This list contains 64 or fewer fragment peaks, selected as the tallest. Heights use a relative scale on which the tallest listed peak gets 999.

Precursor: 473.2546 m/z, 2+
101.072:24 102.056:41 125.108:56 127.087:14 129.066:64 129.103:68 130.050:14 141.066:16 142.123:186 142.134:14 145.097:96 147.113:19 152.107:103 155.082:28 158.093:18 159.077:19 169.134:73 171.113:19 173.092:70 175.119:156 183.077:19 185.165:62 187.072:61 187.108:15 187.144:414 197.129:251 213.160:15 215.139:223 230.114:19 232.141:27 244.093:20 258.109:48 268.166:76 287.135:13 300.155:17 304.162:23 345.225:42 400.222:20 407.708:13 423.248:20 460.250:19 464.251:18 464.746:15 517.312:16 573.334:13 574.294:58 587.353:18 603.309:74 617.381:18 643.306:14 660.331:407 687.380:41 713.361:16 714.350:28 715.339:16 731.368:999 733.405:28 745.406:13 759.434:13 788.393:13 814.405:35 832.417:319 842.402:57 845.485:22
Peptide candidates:
- LTAGEGLER (prob. 0.99)
Molecular formula: C39H68N12O15
Monoisotopic mass: 944.4927 Da
Intensity explained: 76%
Bond coverage: 6 of 8
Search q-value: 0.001
Measured neutral mass: 944.495 Da
Peak identities: 101.072 -> int(AG-CO); 102.056 -> imm. E; 129.066 -> int(AG); 145.097 -> int(TA-CO); 155.082 -> int(TA-H2O); 158.093 -> y1-NH3; 159.077 -> int(GE-CO); 171.113 -> int(GL); 173.092 -> int(TA); 175.119 -> y1; 187.072 -> int(GE); 187.144 -> a2; 197.129 -> b2-H2O; 215.139 -> b2; 230.114 -> int(TAG); 244.093 -> int(GEG); 258.109 -> int(AGE); 268.166 -> b3-H2O; 287.135 -> y2-NH3; 300.155 -> int(EGL); 304.162 -> y2; 400.222 -> y3-NH3; 407.708 -> y8-H2O^2+; 464.251 -> parent-H2O^2+; 603.309 -> y5; 643.306 -> y6-NH3; 660.331 -> y6; 713.361 -> y7-H2O; 731.368 -> y7; 814.405 -> y8-H2O; 832.417 -> y8

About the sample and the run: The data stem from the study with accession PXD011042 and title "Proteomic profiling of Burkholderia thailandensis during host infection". The study covers Homo sapiens and Burkholderia thailandensis. Click reaction with biotin-alkyne and streptavidin enrichment; short SDS-PAGE lane cut into 10 bands, in-gel trypsin digestion; nanoLC C18 coupled to Q Exactive, data-dependent top-15, label-free spectral counting. Sample conditions: extract: total lysate (input); fraction: gel band 10. Digestion enzyme: trypsin. Spectrometer: Q Exactive.